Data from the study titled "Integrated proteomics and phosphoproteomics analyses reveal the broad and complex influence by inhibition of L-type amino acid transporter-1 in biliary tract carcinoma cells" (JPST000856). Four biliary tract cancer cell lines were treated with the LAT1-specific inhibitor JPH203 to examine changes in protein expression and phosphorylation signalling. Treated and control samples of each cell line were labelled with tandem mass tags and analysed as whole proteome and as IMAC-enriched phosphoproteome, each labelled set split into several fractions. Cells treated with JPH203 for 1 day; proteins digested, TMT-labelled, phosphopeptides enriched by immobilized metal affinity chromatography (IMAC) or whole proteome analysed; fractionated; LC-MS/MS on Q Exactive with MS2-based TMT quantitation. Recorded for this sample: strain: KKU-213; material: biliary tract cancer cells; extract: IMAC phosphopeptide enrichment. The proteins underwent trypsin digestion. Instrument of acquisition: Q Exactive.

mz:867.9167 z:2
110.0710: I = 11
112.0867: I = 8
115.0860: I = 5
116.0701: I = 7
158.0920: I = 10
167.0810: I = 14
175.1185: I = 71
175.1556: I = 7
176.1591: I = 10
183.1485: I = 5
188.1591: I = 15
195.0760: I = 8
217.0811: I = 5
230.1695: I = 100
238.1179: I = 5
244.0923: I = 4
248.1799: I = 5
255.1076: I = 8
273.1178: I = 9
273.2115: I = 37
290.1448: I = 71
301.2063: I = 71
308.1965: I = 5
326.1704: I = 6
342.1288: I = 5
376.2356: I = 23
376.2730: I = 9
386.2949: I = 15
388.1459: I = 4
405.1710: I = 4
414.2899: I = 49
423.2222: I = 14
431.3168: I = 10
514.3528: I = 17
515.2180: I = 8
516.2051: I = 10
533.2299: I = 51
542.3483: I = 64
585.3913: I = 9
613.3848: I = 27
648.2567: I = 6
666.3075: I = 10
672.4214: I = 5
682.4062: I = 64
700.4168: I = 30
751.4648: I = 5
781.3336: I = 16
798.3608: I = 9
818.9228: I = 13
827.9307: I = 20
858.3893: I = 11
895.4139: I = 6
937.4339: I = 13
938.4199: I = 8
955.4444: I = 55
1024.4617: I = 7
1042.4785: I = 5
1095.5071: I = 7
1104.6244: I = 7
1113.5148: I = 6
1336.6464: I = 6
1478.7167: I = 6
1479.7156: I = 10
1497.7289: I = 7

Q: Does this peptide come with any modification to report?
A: Yes. The peptide carries the following: a TMT 6/10/11-plex tag on the N-terminus and phosphorylation on S5.

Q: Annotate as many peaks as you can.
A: 175.1185 is y1; 290.1448 is y2; 405.1710 is y3; 533.2299 is y4; 648.2567 is y5; 858.3893 is y7; 955.4444 is y8; 301.2063 is b1; 414.2899 is b2; 542.3483 is b3; 613.3848 is b4; 158.0920 is y1-NH3; 273.1178 is y2-NH3; 388.1459 is y3-NH3; 515.2180 is y4-H2O; 516.2051 is y4-NH3; 937.4339 is y8-H2O; 938.4199 is y8-NH3; 1024.4617 is y9-H3PO4; 1095.5071 is y10-H3PO4; 1336.6464 is y12-H3PO4; 682.4062 is b5-H3PO4; 1104.6244 is b9-H3PO4; 273.2115 is a1; 386.2949 is a2; 514.3528 is a3; 585.3913 is a4; 818.9228 is prec-H3PO4++; 244.0923 is int(DQ); 308.1965 is int(PPL); 326.1704 is int(PLD); 423.2222 is int(PPLD); 666.3075 is int(PPLDQD); 112.0867 is R-NH3 immonium; 230.1695 is whole tag

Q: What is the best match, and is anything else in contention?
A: {"[TMT6plex]-ALQAS[Phospho]PPLDQDDR": 0.99}